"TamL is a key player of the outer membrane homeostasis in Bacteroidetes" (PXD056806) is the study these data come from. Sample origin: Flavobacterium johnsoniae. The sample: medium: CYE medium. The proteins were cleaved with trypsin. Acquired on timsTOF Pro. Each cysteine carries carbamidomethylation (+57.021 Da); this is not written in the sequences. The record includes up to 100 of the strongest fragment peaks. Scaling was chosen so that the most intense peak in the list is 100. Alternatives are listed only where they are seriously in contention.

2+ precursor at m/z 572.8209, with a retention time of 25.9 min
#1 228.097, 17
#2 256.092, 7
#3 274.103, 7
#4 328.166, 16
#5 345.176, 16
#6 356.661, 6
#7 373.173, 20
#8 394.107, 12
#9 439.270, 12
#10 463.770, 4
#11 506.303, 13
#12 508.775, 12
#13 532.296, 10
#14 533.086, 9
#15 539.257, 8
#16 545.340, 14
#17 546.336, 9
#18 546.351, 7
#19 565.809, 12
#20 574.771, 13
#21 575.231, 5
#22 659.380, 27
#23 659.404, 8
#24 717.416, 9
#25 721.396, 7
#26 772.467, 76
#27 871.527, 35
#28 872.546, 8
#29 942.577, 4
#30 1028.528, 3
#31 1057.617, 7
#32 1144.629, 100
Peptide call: SN[Deamidated]AVINEIRK
How sure: 0.95
Modified residues: deamidation on N2 | Molecular formula: C48H85N15O17 | Matched intensity: 61% | Bond coverage: 6 of 9 | Source protein: Nucleotide-binding universal stress protein, UspA family (SAMN05444388_104354, A0A1M5MY90) | Protein positions: 222-231 | Taxon: Flavobacterium johnsoniae | Measured neutral mass: 1143.627 Da
Peak identities:
545.340 y(4)
659.380 y(5)
772.467 y(6)
871.527 y(7)
942.577 y(8)
1057.617 y(9)
274.103 b(3)
373.173 b(4)
256.092 b(3)-H2O
345.176 a(4)
1144.629 precursor